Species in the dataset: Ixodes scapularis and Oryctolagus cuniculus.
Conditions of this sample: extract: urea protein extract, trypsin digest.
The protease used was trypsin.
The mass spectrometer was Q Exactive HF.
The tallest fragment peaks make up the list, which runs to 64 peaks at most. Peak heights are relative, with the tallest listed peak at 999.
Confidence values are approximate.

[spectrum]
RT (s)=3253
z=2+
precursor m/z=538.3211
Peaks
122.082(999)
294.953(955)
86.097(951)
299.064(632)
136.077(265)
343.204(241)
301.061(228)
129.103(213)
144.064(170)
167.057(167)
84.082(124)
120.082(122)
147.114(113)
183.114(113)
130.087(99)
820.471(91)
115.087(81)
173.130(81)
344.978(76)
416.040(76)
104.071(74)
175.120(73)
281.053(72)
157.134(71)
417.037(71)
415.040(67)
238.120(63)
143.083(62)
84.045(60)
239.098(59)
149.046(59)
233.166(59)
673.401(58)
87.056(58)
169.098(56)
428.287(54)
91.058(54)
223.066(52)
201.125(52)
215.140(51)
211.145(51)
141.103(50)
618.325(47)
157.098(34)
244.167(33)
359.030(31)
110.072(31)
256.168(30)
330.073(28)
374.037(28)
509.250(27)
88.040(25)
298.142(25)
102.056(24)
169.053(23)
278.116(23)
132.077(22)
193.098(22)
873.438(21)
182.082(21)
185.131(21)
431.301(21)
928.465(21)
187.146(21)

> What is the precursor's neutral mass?
A neutral mass of 1074.628 Da follows from (m/z − 1.00728) × 2.

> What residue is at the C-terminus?
Lysine [K].

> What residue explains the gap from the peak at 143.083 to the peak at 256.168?
Observed difference: 113.085. Matching residue: leucine or isoleucine (L/I). Residue mass: 113.084.

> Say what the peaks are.
147.114 y1 | 431.301 y4 | 673.401 y6 | 820.471 y7 | 143.083 b2 | 256.168 b3 | 129.103 y1-H2O | 130.087 y1-NH3 | 115.087 a2 | 84.045 immonium Q-NH3 | 84.082 immonium K-NH3 | 86.097 immonium L/I | 87.056 immonium N | 120.082 immonium F

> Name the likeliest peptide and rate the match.
AAIFNQVGKK
Probability correct: 0.98
Alternatives: none close

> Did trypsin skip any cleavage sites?
1 found, after K9.

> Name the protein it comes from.
Catalase, putative (IscW_ISCW017124, B7P819, Ixodes scapularis), residues 82 to 91.